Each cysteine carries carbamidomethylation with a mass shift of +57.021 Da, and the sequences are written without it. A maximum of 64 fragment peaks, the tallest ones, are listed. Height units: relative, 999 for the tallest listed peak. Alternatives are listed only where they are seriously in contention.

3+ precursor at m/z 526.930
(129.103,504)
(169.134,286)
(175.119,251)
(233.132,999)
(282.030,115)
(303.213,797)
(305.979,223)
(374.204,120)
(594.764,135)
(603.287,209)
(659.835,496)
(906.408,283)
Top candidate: M(+15.99)ILGNKCDVNDKR - 90%
Calculated monoisotopic mass: 1577.7654 Da
Taxon: Homo sapiens
Measured neutral mass: 1577.768 Da
Peak labels:
- y1, 175.12
- y2, 303.21
- y7, 906.41
- y10++, 603.29
- y11++, 659.84
- a2, 233.13

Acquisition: The sample originates from Homo sapiens. Proteolysis: trypsin. Instrument: Q Exactive HF.